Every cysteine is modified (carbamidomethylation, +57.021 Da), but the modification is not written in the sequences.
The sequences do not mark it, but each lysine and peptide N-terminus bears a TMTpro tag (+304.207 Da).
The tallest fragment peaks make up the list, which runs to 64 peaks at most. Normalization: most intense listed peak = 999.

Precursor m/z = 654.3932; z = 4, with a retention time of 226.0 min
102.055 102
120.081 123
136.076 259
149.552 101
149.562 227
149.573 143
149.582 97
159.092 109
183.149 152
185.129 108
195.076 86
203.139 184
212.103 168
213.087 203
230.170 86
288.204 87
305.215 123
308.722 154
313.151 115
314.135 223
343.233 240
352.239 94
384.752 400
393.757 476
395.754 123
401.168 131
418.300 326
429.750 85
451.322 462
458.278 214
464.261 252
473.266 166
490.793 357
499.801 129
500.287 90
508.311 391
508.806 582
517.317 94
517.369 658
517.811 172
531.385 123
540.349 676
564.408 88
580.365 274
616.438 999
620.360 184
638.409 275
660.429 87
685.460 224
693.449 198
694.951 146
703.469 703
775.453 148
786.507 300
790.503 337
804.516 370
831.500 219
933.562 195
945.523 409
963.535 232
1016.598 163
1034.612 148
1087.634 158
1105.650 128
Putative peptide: GWVKPVIGSEYPLEK, probability 0.99
Modifications: only the fixed ones
Chemical formula: C105[13C]21H199N21[15N]6O31
Bonds covered: 8 of 14
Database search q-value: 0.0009
Protein match: Quinone oxidoreductase (Cryz, P47199)
Protein positions: 295-309
Residues the ladder does not order: G1-K4, P5-V6, G8-E10
Interpreted peaks: 540.349 = b4^2; 451.322 = y1; 790.503 = y4; 638.409 = b6^2; 580.365 = y2; 136.076 = Y immonium; 831.500 = b10^2; 693.449 = y3; 694.951 = b7^2; 395.754 = y4^2; 305.215 = cleaved tag; 159.092 = W immonium; 102.055 = E immonium

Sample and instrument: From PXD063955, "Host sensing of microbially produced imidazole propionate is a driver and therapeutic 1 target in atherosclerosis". In terms of species, the sample is from Mus musculus. Digestion enzyme: trypsin. Mass spectrometer: Orbitrap Fusion. Fragmentation method: HCD.